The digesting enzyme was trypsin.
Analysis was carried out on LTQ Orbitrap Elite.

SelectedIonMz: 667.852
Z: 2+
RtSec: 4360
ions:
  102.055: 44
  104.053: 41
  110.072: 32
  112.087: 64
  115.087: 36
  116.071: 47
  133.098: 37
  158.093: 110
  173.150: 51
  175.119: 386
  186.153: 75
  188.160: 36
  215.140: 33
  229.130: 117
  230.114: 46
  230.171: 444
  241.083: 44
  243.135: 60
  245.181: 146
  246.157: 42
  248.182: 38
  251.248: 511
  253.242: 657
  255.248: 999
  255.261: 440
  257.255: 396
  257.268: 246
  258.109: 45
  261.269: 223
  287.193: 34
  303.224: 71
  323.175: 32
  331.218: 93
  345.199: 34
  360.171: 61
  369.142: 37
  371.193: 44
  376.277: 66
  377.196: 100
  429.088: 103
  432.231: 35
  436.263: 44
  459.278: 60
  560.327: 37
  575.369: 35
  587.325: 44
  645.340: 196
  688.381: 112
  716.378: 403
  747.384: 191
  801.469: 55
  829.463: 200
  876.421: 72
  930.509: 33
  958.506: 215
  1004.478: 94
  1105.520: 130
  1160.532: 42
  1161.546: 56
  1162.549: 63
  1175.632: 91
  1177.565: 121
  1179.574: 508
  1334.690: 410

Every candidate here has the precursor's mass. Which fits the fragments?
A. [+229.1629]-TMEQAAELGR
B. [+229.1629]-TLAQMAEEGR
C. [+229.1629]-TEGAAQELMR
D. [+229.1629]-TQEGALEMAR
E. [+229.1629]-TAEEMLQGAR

Option D. Number of matched b and y ions: 3 for A, 3 for B, 4 for C, 12 for D and 4 for E.

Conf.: confident
Assignments: 102.055 (immonium E), 104.053 (immonium M), 112.087 (immonium R-NH3), 158.093 (y1-NH3), 175.119 (y1), 229.130 (y2-NH3), 230.171 (whole tag), 246.157 (y2), 258.109 (internal-EGA), 303.224 (a1), 331.218 (b1), 360.171 (y3-NH3), 371.193 (internal-EGAL), 377.196 (y3), 459.278 (b2), 560.327 (a3), 645.340 (b4), 688.381 (a5), 716.378 (b5), 747.384 (y7), 801.469 (a6), 829.463 (b6), 876.421 (y8), 930.509 (a7), 958.506 (b7), 1004.478 (y9), 1334.690 (p)